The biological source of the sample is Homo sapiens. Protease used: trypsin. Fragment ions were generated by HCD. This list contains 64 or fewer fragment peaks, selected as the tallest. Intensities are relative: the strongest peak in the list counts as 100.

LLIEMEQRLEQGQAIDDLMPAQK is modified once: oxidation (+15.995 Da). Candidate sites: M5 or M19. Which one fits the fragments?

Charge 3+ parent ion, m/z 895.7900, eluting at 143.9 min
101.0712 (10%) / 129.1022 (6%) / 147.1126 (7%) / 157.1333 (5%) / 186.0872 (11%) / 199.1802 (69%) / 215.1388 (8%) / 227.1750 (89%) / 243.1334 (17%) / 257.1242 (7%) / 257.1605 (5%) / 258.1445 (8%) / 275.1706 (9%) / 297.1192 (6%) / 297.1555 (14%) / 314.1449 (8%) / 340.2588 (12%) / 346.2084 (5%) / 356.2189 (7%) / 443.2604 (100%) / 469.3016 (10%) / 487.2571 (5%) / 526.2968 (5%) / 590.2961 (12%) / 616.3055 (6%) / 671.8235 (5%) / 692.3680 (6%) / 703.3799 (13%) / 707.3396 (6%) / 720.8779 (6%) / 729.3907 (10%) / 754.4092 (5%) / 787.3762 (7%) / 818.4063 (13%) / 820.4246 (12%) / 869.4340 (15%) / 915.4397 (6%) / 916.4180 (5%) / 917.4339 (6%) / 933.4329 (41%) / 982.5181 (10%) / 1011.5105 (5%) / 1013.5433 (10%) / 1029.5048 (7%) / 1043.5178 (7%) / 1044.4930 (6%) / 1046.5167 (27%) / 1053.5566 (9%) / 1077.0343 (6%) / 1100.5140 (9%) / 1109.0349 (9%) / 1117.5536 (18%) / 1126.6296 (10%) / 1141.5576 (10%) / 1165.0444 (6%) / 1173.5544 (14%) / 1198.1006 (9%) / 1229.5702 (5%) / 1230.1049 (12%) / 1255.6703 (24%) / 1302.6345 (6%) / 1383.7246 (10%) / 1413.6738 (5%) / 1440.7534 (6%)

y8 at 933.4329, y9 at 1046.5167 and b10 at 1255.6703 can be matched with the modification on M19, but not with it on M5. The answer is M19, corresponding to LLIEMEQRLEQGQAIDDLM[Oxidation]PAQK.

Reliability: very high, 99%
Annotated peaks:
101.0712,immonium Q
129.1022,y1-H2O
147.1126,y1
186.0872,int QG
199.1802,a2
215.1388,int IE-CO
227.1750,b2
243.1334,int IE
257.1242,int GQA
257.1605,y2-H2O
258.1445,y2-NH3
275.1706,y2
297.1555,int PAQ
314.1449,int QGQ
340.2588,b3
346.2084,y3
356.2189,int LIE
443.2604,y4
469.3016,b4
487.2571,int LIEM
526.2968,y5-CH4SO
590.2961,y5
692.3680,b11++
703.3799,y6
707.3396,y13-NH3++
720.8779,b12++
729.3907,b6
754.4092,y7-CH4SO
818.4063,y7
820.4246,b14++
869.4340,y8-CH4SO
933.4329,y8
982.5181,y9-CH4SO
1011.5105,y18-CH4SO++
1013.5433,b8
1043.5178,y18++
1046.5167,y9
1053.5566,y10-CH4SO
1077.0343,y19-CH4SO++
1109.0349,y19++
1117.5536,y10
1126.6296,b9
1141.5576,y20-CH4SO++
1165.0444,y20-NH3++
1173.5544,y20++
1198.1006,y21-CH4SO++
1230.1049,y21++
1255.6703,b10
1302.6345,y12
1383.7246,b11
1413.6738,y13-NH3
1440.7534,b12